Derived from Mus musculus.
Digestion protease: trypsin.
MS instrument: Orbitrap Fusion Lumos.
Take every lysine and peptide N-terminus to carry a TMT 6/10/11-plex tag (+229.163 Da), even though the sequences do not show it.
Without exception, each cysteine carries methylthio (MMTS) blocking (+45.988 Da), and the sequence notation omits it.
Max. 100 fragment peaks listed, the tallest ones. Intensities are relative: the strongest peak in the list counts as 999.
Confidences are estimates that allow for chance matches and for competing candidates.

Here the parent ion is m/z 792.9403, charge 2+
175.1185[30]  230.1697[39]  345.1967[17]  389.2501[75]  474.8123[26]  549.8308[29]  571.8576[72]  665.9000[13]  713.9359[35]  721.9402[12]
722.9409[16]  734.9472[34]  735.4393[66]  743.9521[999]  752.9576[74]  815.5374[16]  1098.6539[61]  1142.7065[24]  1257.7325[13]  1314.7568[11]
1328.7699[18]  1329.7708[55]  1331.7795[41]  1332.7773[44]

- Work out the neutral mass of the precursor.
  Neutral mass = 2 × (m/z − 1.00728) = 1583.866 Da.

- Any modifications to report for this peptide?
  Yes. Modification entry: phosphorylation on S5.

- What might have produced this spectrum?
  DLKVS[Phospho]DITR
Posterior probability: 99%
Could also be: none in contention

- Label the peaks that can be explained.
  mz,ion
175.12,y1
230.17,tag ion
345.20,b1
389.25,y3
549.83,b6-H3PO4^2+
571.86,y8-H3PO4^2+
743.95,prec-H3PO4^2+
815.54,b3
1098.65,b6-H3PO4
1142.71,y8-H3PO4

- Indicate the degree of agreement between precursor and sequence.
  Against the calculated m/z of 792.9418, the error is -1.8 ppm.

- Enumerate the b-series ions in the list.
  b1 and b3.

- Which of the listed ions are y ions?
  y1 and y3.

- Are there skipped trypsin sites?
  1 missed, following K3.